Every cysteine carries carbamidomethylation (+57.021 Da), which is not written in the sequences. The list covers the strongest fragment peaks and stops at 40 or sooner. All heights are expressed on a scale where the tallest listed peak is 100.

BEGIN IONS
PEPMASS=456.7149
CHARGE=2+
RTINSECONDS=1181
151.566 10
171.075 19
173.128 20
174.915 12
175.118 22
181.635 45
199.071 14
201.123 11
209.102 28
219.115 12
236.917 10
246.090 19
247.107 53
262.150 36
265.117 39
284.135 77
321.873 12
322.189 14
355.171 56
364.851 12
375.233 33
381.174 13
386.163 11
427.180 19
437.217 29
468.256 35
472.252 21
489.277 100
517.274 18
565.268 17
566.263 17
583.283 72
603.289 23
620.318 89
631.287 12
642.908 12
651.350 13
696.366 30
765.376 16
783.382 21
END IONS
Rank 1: EYMNLSR
Assignment confidence: secure, 99%
Monoisotopic mass: 911.4171 Da
Precursor mass error: -2.0 ppm
Share of listed intensity explained: 36%
Protein: Protein transport protein DSL1 (DSL1, P53847)
Location: 202-208
Order taken from the database: none
Marked peaks: 175.118 y1, 262.150 y2, 265.117 a2, 375.233 y3, 472.252 y4-NH3, 489.277 y4, 603.289 y5-NH3, 620.318 y5, 765.376 y6-H2O, 783.382 y6

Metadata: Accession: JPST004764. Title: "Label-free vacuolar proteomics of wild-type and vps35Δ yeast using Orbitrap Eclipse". The sample originates from Saccharomyces cerevisiae. Experimental condition: strain: BY4741; material: isolated vacuoles; genotype: vps35 deletion; time: stationary phase. Enzyme: trypsin. Instrument: Orbitrap Eclipse, HCD.